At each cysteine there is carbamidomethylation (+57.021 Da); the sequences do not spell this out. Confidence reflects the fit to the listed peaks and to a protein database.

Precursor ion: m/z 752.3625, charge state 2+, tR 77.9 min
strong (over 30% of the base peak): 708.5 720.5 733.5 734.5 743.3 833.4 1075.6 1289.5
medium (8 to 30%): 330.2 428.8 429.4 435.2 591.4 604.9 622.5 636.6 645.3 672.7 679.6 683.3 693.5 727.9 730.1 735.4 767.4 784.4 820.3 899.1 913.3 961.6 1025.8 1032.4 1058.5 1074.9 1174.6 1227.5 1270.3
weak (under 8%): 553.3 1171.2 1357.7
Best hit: DVDVNQLEEEVSK
P(correct): 0.99
Also possible: nothing close
Modifications: none
Formula: C62H102N16O27
Precursor mass error: +0.3 ppm
Explained intensity: 51%
Cleavages seen: 8 of 12
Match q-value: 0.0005
Measured neutral mass: 1502.710 Da
Assignments: 591.4 (y5) | 720.5 (y6) | 833.4 (y7) | 961.6 (y8) | 1075.6 (y9) | 1174.6 (y10) | 1289.5 (y11) | 645.3 (y11^2) | 330.2 (b3) | 429.4 (b4) | 784.4 (b7) | 913.3 (b8) | 1357.7 (b12) | 1058.5 (y9-NH3) | 636.6 (y11-H2O^2) | 767.4 (b7-NH3) | 743.3 (p-H2O^2)

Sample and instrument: Taxon: Saccharomyces cerevisiae. Sample conditions: material: daughter cells; treatment: alpha-factor synchronization; time: one cell cycle after G1 release; fraction: fraction 1. The proteins were cleaved with trypsin. Measured on LTQ Orbitrap. Fragment masses are of low resolution, good to about 0.5 m/z.